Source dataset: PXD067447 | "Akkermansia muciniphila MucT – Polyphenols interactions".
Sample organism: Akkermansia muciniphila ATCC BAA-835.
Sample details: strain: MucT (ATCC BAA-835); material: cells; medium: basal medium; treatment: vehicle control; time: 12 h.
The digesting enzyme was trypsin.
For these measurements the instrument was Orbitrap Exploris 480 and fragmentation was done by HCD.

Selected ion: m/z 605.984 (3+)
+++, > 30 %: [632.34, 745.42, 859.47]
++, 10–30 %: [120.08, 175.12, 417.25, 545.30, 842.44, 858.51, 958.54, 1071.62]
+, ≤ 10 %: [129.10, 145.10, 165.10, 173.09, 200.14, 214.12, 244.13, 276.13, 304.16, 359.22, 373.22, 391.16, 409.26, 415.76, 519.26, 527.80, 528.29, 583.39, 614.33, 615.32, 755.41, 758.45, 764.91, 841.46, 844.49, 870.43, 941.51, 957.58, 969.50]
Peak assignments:
145.10: a2
173.09: b2
175.12: y1
758.45: y7
764.91: y15²⁺
Candidates, best first:
  TADPSAAEAMIAAIKEAR, probability 60%
Likely also present: FQDKILIVNLSQLER (3+, m/z 606.02): b2 276.13, y2 304.16, b3 391.16, y3 417.25, b4 519.26, y4 545.30, b5 632.34, b6 745.42, b7 858.51, y7 859.47, b8 957.58, b9 1071.62